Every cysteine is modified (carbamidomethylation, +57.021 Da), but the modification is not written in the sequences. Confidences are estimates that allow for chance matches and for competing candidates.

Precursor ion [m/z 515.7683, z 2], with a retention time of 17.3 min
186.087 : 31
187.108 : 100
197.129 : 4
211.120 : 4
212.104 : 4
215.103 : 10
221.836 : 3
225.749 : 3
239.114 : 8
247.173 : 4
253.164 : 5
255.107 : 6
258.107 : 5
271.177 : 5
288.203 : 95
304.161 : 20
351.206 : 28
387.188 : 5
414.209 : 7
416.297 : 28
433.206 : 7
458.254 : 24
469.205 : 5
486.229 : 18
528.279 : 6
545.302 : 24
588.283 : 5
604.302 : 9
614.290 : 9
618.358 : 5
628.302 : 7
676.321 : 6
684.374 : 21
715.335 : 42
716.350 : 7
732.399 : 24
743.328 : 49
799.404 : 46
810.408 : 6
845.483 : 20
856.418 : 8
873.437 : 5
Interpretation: DVDRQELR - 99%
Mods: none
Theoretical neutral mass: 1029.5203 Da
Explained intensity: 69%
Cleavages seen: 7 of 7
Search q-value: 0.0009
Source protein: Uncharacterized protein (LMXM_27_1950, E9AZ99)
Stretches of unproven order: none
Interpreted peaks: 187.108 a2, 288.203 y2, 743.328 b6, 799.404 y6-NH3, 715.335 a6, 351.206 y5++, 545.302 y4, 458.254 y7++, 684.374 y5-NH3, 486.229 b4, 215.103 b2, 614.290 b5, 856.418 b7, 414.209 internal-RQE, 528.279 y4-NH3, 271.177 y2-NH3, 258.107 internal-QE, 469.205 b4-NH3

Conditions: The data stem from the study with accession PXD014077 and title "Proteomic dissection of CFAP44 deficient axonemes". The sample was taken from Leishmania mexicana MHOM/GT/2001/U1103. Sample details: strain: MHOM/GT/2001/U1103 Cas9 T7; material: flagellar skeletons (axonemes) of promastigotes; genotype: parental (Cas9 T7); extract: detergent- and salt-insoluble flagellar skeleton fraction. enzyme=trypsin. MS2 spectra: HCD, acquired on Q Exactive.